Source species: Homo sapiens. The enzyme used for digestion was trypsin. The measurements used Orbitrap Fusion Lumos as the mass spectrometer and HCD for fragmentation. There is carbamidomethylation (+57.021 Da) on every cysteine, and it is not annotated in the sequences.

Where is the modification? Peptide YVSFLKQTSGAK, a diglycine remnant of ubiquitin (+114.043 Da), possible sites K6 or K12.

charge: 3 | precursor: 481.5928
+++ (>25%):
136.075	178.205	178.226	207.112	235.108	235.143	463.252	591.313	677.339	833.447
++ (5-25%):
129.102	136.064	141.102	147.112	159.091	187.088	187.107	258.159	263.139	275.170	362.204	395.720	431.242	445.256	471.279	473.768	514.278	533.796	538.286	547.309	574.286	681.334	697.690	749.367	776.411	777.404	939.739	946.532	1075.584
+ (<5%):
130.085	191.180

The site of modification is K6; the peptide is YVSFLK[+114.0429]QTSGAK. What is seen for y1 at 147.112, y5 at 463.252 and y6 at 591.313 fits K6 and does not fit K12.

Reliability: 99%
Peak annotations: 129.102 = y1-H2O | 130.085 = y1-NH3 | 136.075 = imm. Y | 147.112 = y1 | 187.107 = int VS | 207.112 = int SF-CO | 235.108 = int SF | 235.143 = a2 | 263.139 = b2 | 275.170 = y3 | 362.204 = y4 | 463.252 = y5 | 473.768 = y8^2 | 547.309 = y9^2 | 574.286 = y6-NH3 | 591.313 = y6 | 833.447 = y7 | 946.532 = y8 | 1075.584 = y9-H2O